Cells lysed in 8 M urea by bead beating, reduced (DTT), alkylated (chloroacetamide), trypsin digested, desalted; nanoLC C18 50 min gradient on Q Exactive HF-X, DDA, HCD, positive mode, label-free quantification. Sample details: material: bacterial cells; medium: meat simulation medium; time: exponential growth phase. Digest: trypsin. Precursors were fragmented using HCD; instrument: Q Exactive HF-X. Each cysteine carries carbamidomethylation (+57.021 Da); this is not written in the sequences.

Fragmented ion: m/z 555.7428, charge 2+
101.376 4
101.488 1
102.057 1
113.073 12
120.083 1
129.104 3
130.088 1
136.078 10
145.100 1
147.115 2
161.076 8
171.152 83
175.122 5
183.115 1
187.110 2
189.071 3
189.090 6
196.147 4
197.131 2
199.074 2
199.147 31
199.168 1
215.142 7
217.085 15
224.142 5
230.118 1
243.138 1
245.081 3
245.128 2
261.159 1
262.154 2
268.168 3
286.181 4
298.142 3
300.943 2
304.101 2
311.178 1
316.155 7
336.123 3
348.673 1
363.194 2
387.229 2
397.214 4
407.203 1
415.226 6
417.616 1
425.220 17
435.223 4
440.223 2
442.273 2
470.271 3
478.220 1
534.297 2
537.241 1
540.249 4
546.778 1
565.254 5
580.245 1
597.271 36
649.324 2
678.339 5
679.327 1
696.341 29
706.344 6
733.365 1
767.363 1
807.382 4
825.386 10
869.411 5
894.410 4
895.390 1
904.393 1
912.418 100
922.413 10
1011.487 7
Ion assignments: y1 = 147.115; y3 = 363.194; y4 = 478.220; y5 = 565.254; y6 = 678.339; y7 = 807.382; y8 = 922.413; b2 = 189.071; b3 = 304.101; y1-H2O = 129.104; y1-NH3 = 130.088; a2 = 161.076; imm(E) = 102.057
Candidates:
1. GMDELSDSEK (90%)
Modified residues: none
Formula: C43H71N11O21S
Precursor mass error: +14.7 ppm
Bond coverage: 7 of 9
Protein match: ATP synthase subunit beta (atpD, A0AAW9JY46)
Neutral mass: 1109.471 Da
Peptide ends: one end was not made by the enzyme
Residues whose order the peaks leave open: G1-M2, S8-E9